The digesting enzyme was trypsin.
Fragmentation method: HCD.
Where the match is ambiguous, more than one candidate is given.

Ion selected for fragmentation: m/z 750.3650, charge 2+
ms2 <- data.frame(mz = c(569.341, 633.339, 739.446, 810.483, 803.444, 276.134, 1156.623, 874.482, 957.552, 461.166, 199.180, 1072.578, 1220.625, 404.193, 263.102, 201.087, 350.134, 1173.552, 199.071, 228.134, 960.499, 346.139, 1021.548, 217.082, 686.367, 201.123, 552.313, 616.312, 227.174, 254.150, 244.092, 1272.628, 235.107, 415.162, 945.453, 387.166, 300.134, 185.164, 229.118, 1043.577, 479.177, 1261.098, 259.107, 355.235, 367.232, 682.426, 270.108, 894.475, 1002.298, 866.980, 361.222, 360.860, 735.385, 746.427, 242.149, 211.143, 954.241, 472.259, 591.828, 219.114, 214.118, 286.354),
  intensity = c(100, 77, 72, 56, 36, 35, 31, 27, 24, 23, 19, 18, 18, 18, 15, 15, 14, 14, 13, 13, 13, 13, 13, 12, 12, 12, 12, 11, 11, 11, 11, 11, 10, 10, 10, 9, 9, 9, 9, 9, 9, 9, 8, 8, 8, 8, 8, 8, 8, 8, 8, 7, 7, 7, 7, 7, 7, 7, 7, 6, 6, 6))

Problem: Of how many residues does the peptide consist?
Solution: Residue count: 13.

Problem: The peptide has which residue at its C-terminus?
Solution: Arginine [R].

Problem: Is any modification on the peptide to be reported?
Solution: Yes, the following: oxidation on M12.

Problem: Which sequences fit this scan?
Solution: ESFDFAGIPITM[+15.9949]R
Certainty: 99%
Alternative assignments: nothing close

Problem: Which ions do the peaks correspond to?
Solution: 633.339 y5+, 746.427 y6+, 803.444 y7+, 874.482 y8+, 1021.548 y9+, 217.082 b2+, 479.177 b4+, 569.341 y5-CH4SO+, 616.312 y5-NH3+, 682.426 y6-CH4SO+, 739.446 y7-CH4SO+, 810.483 y8-CH4SO+, 957.552 y9-CH4SO+, 1072.578 y10-CH4SO+, 199.071 b2-H2O+, 346.139 b3-H2O+, 461.166 b4-H2O+, 242.149 internal AGI, 276.134 internal FAG, 350.134 internal SFD

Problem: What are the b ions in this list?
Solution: b2 and b4.